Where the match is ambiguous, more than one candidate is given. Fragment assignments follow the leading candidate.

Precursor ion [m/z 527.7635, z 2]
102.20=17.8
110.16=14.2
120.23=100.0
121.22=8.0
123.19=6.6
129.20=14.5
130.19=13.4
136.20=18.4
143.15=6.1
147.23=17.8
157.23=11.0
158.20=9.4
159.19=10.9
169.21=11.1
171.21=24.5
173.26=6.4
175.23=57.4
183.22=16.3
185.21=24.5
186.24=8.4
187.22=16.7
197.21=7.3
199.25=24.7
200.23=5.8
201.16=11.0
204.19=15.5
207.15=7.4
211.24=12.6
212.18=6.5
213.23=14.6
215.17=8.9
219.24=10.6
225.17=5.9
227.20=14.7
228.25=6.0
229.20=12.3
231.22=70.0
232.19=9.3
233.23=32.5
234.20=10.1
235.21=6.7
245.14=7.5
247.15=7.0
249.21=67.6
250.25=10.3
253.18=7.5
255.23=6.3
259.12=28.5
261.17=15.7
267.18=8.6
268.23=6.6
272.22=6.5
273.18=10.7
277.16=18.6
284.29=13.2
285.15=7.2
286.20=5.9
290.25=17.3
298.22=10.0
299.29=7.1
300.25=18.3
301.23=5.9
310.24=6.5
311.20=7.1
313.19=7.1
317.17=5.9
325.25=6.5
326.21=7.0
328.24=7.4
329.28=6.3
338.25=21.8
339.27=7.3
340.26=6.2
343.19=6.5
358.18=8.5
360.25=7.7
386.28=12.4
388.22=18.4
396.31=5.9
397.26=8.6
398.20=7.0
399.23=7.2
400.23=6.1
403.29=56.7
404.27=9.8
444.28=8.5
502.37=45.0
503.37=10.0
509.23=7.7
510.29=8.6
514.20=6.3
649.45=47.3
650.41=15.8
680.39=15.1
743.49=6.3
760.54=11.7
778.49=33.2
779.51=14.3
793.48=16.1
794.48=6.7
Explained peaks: 102.20 a(1) | 120.23 Imm-F | 175.23 y(1) | 249.21 a(2) | 259.12 b(2)-18 | 272.22 y(2)-18 | 273.18 y(2)-17 | 277.16 b(2) | 290.25 y(2) | 325.25 y(5)^2 | 386.28 y(3)-17 | 388.22 b(3)-18 | 403.29 y(3) | 404.27 y(3)+i | 502.37 y(4) | 503.37 y(4)+i | 649.45 y(5) | 650.41 y(5)+i | 778.49 y(6) | 779.51 y(6)+i
Sequence: EFEFVLDR
Confidence: very high, 99%
Competing matches: n/a
PTMs: none | Chemical formula: C49H71N11O15 | Calculated mass: 1053.5131 Da | Mass error: -0.6 ppm | Intensity explained: 40% | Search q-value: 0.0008 | Protein match: 28S ribosomal protein S22, mitochondrial (LOC726000, A0A7M7FZT1) | Species: Apis mellifera

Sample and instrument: The sample derives from Apis mellifera. Sample conditions: material: hemocytes; extract: cell-surface tryptic shaving peptides. Cleaved with trypsin. Fragmentation was carried out by HCD, with Orbitrap Exploris 240 as the instrument. Expect fragment mass errors of up to 0.5 m/z.